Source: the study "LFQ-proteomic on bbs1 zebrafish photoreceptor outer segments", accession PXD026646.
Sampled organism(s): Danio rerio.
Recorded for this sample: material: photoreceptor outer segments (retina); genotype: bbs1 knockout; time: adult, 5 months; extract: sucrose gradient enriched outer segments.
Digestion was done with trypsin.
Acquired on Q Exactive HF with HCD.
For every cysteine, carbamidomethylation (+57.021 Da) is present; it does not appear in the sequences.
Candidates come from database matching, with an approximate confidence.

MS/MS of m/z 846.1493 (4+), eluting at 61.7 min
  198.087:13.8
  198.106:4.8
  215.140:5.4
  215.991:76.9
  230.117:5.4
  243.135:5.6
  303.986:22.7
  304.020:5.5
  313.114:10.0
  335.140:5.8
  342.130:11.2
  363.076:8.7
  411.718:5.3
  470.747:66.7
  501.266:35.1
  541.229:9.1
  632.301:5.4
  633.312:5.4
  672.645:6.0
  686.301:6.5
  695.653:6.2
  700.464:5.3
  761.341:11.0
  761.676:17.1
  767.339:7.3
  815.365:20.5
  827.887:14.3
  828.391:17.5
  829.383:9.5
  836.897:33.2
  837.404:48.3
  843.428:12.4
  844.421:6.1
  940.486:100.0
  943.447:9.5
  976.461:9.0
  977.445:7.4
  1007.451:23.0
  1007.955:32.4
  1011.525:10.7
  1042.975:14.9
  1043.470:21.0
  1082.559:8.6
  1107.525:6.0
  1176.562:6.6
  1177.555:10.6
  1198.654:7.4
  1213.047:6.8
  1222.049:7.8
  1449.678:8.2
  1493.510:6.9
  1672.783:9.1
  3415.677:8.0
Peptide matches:
* NLHFDDRTPQFETAPDEAQSAAPPSEQLNR [60%]
* anything else [40%]
Ions assigned:
342.130  int PDE
470.747  y8²⁺
541.229  int PDEAQ
695.653  b18³⁺
767.339  b20³⁺
827.887  b14-H2O²⁺
828.391  b14-NH3²⁺
836.897  b14²⁺
837.404  b14²⁺ isotope
843.428  y7
940.486  y8
1007.451  b17²⁺
1007.955  b17²⁺ isotope
1011.525  y9
1042.975  b18²⁺
1043.470  b18²⁺ isotope
1082.559  y10
1213.047  b22-NH3²⁺
1672.783  b14